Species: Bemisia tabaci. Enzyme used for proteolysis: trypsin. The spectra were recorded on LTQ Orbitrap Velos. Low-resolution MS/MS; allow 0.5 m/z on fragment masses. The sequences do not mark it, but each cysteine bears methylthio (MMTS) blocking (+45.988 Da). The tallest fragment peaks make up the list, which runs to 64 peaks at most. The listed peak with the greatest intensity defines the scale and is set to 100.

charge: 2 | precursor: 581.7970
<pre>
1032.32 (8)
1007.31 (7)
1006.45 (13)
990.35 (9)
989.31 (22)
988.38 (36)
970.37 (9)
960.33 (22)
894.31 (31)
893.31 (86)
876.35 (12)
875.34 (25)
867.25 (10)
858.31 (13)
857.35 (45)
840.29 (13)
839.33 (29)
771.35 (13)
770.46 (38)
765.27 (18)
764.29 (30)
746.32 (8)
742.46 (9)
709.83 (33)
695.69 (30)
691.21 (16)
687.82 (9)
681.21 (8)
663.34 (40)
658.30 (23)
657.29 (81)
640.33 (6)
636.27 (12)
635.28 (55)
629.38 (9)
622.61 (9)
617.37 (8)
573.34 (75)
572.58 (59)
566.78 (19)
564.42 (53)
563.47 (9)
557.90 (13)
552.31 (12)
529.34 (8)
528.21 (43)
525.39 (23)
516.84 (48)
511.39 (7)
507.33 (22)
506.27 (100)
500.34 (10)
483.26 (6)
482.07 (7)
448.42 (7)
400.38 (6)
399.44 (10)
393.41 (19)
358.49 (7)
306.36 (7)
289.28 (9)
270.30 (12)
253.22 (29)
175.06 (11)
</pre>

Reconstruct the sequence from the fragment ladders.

From precursor m/z 581.7970 and charge 2+, the neutral mass comes to 1161.579 Da.

Start at 19.018 (water plus a proton) and follow the y series from the C-terminus:
y1 175.06: +156.04 = R
y? 506.27: +331.21 = a gap of unknown composition
y? 635.28: +129.01 = E
y? 764.29: +129.01 = E
y? 893.31: +129.02 = E
From the final y ion to the whole peptide (MH+): 269.28 = tentatively L/I + R, order unknown

Start at 1.007 (a proton) and follow the b series from the N-terminus:
b? 528.21: +527.20 = a gap of unknown composition
b? 657.29: +129.08 = E
b? 770.46: +113.17 = L/I
b? 857.35: +86.89 = S
b? 988.38: +131.03 = M
Step from the last b ion to MH+ less water: 156.20 = R

Result: [269.28]EEELSMR, incomplete where a mass is shown. Each L may be isoleucine.

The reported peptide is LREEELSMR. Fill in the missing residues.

269.28 = LR (calculated 269.185)
Calculated mass 1161.581 Da; observed 1161.579 Da.

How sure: almost certain
Peak labels: 175.06 -> y1, 506.27 -> y4, 507.33 -> y4 iso1, 525.39 -> y8++, 528.21 -> b4, 529.34 -> b4 iso1, 572.58 -> precursor-H2O++, 617.37 -> y5-H2O, 635.28 -> y5, 636.27 -> y5 iso1, 640.33 -> b5-NH3, 657.29 -> b5, 658.30 -> b5 iso1, 746.32 -> y6-H2O, 764.29 -> y6, 765.27 -> y6 iso1, 770.46 -> b6, 771.35 -> b6 iso1, 839.33 -> b7-H2O, 840.29 -> b7-H2O iso1, 857.35 -> b7, 858.31 -> b7 iso1, 875.34 -> y7-H2O, 893.31 -> y7, 894.31 -> y7 iso1, 970.37 -> b8-H2O, 988.38 -> b8, 989.31 -> b8 iso1